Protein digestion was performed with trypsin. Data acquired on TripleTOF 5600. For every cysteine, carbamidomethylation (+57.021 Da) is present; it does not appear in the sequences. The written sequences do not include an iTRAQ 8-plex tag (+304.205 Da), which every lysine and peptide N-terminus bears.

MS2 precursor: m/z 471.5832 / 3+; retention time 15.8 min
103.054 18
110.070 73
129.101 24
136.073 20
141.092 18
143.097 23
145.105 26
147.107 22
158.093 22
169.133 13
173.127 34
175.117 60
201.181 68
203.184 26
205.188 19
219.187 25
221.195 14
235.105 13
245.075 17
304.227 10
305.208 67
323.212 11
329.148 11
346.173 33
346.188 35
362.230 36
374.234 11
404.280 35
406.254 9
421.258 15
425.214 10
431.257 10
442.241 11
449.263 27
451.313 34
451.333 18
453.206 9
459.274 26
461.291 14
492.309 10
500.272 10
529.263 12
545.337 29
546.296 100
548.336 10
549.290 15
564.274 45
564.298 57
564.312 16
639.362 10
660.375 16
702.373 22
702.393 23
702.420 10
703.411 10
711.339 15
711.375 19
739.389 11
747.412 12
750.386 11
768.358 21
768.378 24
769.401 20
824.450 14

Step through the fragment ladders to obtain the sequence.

Precursor m/z 471.5832, charge 3+, neutral mass 1411.728 Da.

y ladder, starting at 19.018 for water plus a proton, read from the C-terminus:
y1 175.117: +156.099 = R
y3 346.188: +171.071 = perhaps G + N (order unknown)
y4 459.274: +113.086 = L/I
y5 546.296: +87.022 = S
y ion 702.393: +156.097 = perhaps R, or G + V (order unknown)
Gap from the last y ion to MH+: 710.34 = a stretch of undetermined residues

Take a proton (1.007) as the start and read the b series from the N-terminus:
b1 362.230: +361.223 = G with the terminal +304.21
b2 449.263: +87.033 = S
b3 564.298: +115.035 = perhaps D
b4 711.375: +147.077 = F
b5 768.378: +57.003 = G

b 768.378 plus y 546.296 differs from the neutral mass plus two protons by 99.07 = V

From these steps alone: GS<115.035>FGVSL<171.071>R. L stands for leucine or isoleucine, which have the same mass.

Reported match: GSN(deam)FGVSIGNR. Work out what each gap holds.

N(deam) accounts for the 115.035 gap (calc. 115.027).
GN accounts for the 171.071 gap (calc. 171.064).
Its calculated mass is 1411.736 Da, and the precursor gives 1411.728.

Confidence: firm, 99%
Ion assignments:
- 158.093: y1-NH3+
- 175.117: y1+
- 346.188: y3+
- 362.230: b1+
- 431.257: b2-H2O+
- 442.241: y4-NH3+
- 449.263: b2+
- 459.274: y4+
- 529.263: y5-NH3+
- 546.296: y5+
- 564.298: b3+
- 702.393: y7+
- 711.375: b4+
- 750.386: b5-H2O+
- 768.378: b5+